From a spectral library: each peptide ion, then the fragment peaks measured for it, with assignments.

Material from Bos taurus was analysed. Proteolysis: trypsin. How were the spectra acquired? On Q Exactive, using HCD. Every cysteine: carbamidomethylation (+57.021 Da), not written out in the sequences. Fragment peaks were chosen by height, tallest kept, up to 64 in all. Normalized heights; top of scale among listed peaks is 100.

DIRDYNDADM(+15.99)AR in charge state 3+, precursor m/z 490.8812
m=147.113 i=10
m=159.077 i=9
m=169.097 i=13
m=175.071 i=24
m=175.119 i=20 (y1)
m=185.056 i=11
m=186.124 i=9
m=197.092 i=15
m=201.123 i=34 (a2)
m=203.066 i=19
m=204.134 i=11
m=209.140 i=10
m=214.119 i=37
m=217.081 i=9
m=217.228 i=10
m=227.103 i=12
m=237.134 i=11
m=246.157 i=11 (y2)
m=247.108 i=41
m=262.151 i=48
m=265.119 i=15
m=275.102 i=13
m=276.168 i=8
m=281.140 i=10
m=300.081 i=8
m=316.166 i=8
m=318.162 i=9
m=329.193 i=13 (y3-CH4SO)
m=335.175 i=18
m=377.176 i=11
m=384.225 i=12
m=389.251 i=14
m=393.190 i=17 (y3)
m=444.219 i=26 (y4-CH4SO)
m=445.214 i=12
m=446.205 i=7
m=481.731 i=9
m=488.319 i=13
m=500.248 i=11 (b4)
m=508.219 i=48 (y4)
m=515.258 i=13 (y5-CH4SO)
m=561.270 i=78
m=575.351 i=19
m=577.298 i=13
m=579.254 i=17 (y5)
m=621.248 i=46
m=630.282 i=11 (y6-CH4SO)
m=647.239 i=8
m=662.384 i=25
m=663.295 i=21
m=664.308 i=25
m=672.301 i=21
m=694.278 i=10 (y6)
m=699.403 i=12
m=743.405 i=17
m=763.381 i=8
m=768.316 i=100
m=777.404 i=35
m=778.418 i=16
m=793.368 i=8
m=865.330 i=19
m=875.354 i=8 (b7-NH3)
m=882.359 i=37
m=892.379 i=20 (b7)
Probability: 99%